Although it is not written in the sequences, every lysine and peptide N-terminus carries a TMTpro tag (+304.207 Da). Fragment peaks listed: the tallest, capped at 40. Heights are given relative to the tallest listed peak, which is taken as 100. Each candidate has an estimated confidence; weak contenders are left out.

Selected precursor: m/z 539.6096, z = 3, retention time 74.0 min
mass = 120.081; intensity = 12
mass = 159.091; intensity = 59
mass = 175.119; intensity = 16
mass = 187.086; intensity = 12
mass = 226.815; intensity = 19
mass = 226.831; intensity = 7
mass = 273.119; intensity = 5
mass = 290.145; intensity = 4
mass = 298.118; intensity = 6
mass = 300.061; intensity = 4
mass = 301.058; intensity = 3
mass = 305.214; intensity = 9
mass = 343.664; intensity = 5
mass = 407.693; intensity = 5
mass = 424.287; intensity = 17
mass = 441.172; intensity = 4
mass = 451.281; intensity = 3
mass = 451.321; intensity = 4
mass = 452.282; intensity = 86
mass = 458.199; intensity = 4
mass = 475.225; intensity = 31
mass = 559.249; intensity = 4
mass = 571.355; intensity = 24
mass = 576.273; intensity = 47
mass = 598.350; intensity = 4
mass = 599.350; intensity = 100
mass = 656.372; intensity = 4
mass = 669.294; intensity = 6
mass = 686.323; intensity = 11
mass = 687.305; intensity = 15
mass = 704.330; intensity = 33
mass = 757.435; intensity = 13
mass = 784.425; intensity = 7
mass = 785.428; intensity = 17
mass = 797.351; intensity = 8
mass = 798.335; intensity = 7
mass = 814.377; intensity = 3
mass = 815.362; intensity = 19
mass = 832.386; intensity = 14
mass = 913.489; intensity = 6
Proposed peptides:
1) FFWQQTGQDR: 99%
Matched intensity: 85% | Backbone bonds with an ion: 8 of 9
Fragment ions:
mass = 120.081; intensity = 12; ann = Imm-F
mass = 159.091; intensity = 59; ann = Imm-W
mass = 175.119; intensity = 16; ann = y1
mass = 187.086; intensity = 12; ann = ?
mass = 226.815; intensity = 19; ann = ?
mass = 226.831; intensity = 7; ann = ?
mass = 273.119; intensity = 5; ann = y2-NH3
mass = 290.145; intensity = 4; ann = y2
mass = 298.118; intensity = 6; ann = ?
mass = 300.061; intensity = 4; ann = ?
mass = 301.058; intensity = 3; ann = ?
mass = 305.214; intensity = 9; ann = whole tag
mass = 343.664; intensity = 5; ann = y6-H2O²⁺
mass = 407.693; intensity = 5; ann = y7-H2O²⁺
mass = 424.287; intensity = 17; ann = a1
mass = 441.172; intensity = 4; ann = ?
mass = 451.281; intensity = 3; ann = ?
mass = 451.321; intensity = 4; ann = ?
mass = 452.282; intensity = 86; ann = b1
mass = 458.199; intensity = 4; ann = y4-NH3
mass = 475.225; intensity = 31; ann = y4
mass = 559.249; intensity = 4; ann = y5-NH3
mass = 571.355; intensity = 24; ann = a2
mass = 576.273; intensity = 47; ann = y5
mass = 598.350; intensity = 4; ann = ?
mass = 599.350; intensity = 100; ann = b2
mass = 656.372; intensity = 4; ann = ?
mass = 669.294; intensity = 6; ann = ?
mass = 686.323; intensity = 11; ann = y6-H2O
mass = 687.305; intensity = 15; ann = y6-NH3
mass = 704.330; intensity = 33; ann = y6
mass = 757.435; intensity = 13; ann = a3
mass = 784.425; intensity = 7; ann = ?
mass = 785.428; intensity = 17; ann = b3
mass = 797.351; intensity = 8; ann = ?
mass = 798.335; intensity = 7; ann = ?
mass = 814.377; intensity = 3; ann = y7-H2O
mass = 815.362; intensity = 19; ann = y7-NH3
mass = 832.386; intensity = 14; ann = y7
mass = 913.489; intensity = 6; ann = b4

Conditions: The protease here was trypsin. Tandem mass spectra were obtained on Orbitrap Fusion Lumos.